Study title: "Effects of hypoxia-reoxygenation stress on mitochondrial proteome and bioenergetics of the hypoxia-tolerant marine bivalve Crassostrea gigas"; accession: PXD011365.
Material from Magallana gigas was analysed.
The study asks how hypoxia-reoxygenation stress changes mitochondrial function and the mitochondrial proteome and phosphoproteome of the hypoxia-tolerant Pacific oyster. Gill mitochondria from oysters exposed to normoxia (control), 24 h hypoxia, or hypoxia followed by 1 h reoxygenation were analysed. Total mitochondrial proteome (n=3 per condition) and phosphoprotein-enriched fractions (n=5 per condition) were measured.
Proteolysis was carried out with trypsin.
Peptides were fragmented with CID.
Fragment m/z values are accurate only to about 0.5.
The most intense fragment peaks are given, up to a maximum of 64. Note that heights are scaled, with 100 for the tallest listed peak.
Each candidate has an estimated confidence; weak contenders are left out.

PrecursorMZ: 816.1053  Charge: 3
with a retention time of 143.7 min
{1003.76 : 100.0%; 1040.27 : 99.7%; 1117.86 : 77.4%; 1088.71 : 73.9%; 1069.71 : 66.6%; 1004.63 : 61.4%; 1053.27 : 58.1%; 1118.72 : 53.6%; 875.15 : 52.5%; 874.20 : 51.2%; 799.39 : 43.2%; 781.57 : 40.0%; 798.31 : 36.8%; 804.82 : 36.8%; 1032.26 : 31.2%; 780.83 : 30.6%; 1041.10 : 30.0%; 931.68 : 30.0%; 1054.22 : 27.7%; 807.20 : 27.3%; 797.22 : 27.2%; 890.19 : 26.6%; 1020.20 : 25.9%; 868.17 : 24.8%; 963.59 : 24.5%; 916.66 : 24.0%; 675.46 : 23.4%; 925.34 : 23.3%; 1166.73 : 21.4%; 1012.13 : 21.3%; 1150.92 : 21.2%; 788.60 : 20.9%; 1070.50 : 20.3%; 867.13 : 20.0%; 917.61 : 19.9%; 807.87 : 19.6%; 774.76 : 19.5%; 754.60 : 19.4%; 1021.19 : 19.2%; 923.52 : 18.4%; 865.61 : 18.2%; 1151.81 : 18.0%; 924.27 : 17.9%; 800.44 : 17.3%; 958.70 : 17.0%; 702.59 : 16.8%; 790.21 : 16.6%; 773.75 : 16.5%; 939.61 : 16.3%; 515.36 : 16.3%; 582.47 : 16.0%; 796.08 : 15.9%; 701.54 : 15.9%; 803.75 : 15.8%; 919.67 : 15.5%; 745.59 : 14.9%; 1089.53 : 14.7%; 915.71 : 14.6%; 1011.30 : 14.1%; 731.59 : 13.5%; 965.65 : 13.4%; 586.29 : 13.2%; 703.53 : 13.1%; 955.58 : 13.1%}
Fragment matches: nothing assigned
Candidates: no confident match